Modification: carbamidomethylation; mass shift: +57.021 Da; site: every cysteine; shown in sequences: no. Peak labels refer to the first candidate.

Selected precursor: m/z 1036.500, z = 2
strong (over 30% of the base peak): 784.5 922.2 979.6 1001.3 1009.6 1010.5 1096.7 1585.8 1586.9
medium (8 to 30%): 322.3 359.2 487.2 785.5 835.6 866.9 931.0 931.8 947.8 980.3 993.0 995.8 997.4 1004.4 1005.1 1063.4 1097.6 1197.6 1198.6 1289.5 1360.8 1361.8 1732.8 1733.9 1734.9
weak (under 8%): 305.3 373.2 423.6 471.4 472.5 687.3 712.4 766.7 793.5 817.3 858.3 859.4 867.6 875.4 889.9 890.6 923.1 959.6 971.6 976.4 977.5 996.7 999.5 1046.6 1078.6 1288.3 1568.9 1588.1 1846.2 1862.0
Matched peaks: 359.2 y3 +SPR; 687.3 y7; 784.5 y8 +P; 1009.6 y10 +PQ; 1096.7 y11 +S; 1197.6 y12 +T; 1360.8 y13 +Y; 1585.8 y15 +PQ; 793.5 y15^2+; 1732.8 y16 +M[Oxidation]; 866.9 y16^2+; 931.0 y17^2+ +Q; 979.6 y18^2+ +P; 487.2 b4; 712.4 b6 +PQ; 875.4 b7 +Y; 976.4 b8 +T; 1063.4 b9 +S; 1078.6 y11-H2O; 1568.9 y15-NH3; 922.2 y17-H2O^2+; 959.6 b8-NH3; 1046.6 b9-NH3; 785.5 y8 M+1; 977.5 b8 M+1; 1010.5 y10 M+1; 1097.6 y11 M+1; 1198.6 y12 M+1; 1361.8 y13 M+1; 1586.9 y15 M+1
Call: NPQM[Oxidation]PQYTSPQPGSALSPR (0.99)
Modified residues: oxidation on M4; Calculated monoisotopic mass: 2070.9793 Da; Matched intensity: 67%; Bonds covered: 11 of 18; Neutral mass: 2070.985 Da; Residues the ladder does not order: P5-Q6, P10-Q11, G13-L16, S17-R19

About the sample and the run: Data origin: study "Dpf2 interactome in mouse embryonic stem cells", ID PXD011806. Organism: Mus musculus. Sample conditions: strain: E14; material: embryonic stem cells; extract: formaldehyde cross-linked FLAG affinity purification eluate, all gel bands. enzyme=trypsin. MS2 spectra: CID, acquired on LTQ Orbitrap Velos. Fragment masses are of low resolution, good to about 0.5 m/z.